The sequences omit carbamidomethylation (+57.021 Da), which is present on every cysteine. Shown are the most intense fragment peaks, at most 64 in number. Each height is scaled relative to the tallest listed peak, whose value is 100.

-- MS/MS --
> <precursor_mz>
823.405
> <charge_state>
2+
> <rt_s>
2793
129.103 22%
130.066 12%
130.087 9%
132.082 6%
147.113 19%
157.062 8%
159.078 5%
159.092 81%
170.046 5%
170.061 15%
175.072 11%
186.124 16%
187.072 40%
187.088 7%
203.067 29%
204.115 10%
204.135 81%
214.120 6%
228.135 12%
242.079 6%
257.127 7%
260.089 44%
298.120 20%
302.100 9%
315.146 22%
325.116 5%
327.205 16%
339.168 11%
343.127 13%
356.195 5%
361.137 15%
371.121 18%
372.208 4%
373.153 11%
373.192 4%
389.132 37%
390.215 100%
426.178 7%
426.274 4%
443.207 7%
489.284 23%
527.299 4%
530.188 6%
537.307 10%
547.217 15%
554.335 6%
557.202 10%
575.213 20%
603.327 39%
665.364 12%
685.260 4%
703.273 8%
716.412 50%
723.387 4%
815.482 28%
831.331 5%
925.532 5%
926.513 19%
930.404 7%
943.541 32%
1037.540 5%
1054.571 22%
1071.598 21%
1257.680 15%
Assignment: SDGEWQQVLNVWGK
P(correct): 99%
Modified residues: none | Chemical formula: C74H108N20O23 | Theoretical neutral mass: 1644.7896 Da | Backbone bonds with an ion: 12 of 13 | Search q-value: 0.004 | Protein: Myoglobin (MB, P68082) | Location: 4-17 | Stretches of unproven order: S1-D2
What each peak is: 129.103 [y1-H2O]; 130.087 [y1-NH3]; 147.113 [y1]; 159.078 [internal GE-CO]; 159.092 [W immonium]; 175.072 [a2]; 186.124 [y2-H2O]; 187.072 [internal GE]; 203.067 [b2]; 204.135 [y2]; 214.120 [internal NV]; 228.135 [internal QV]; 242.079 [b3-H2O]; 257.127 [internal QQ]; 260.089 [b3]; 302.100 [internal DGE]; 315.146 [internal WQ]; 327.205 [internal VLN]; 356.195 [internal QQV]; 361.137 [a4]; 371.121 [b4-H2O]; 372.208 [y3-H2O]; 373.153 [internal GEW]; 373.192 [y3-NH3]; 389.132 [b4]; 390.215 [y3]; 426.274 [internal VLNV]; 443.207 [internal WQQ]; 489.284 [y4]; 547.217 [a5]; 557.202 [b5-H2O]; 575.213 [b5]; 603.327 [y5]; 685.260 [b6-H2O]; 703.273 [b6]; 716.412 [y6]; 815.482 [y7]; 831.331 [b7]; 926.513 [y8-NH3]; 930.404 [b8]; 943.541 [y8]; 1054.571 [y9-NH3]; 1071.598 [y9]; 1257.680 [y10]

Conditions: The sample was sourced from Bos taurus. Protein hydrolysates digested/cleaned with S-Trap micro columns (TCEP reduction, iodoacetamide alkylation); nanoLC on µPAC 200 cm column, Q Exactive DDA with HCD at collision energy 28 or 32; technical duplicate injections. Recorded for this sample: material: purified myoglobin; treatment: UiO-66 hydrolysis. Digestion enzyme: trypsin. Acquisition was done on Q Exactive HF.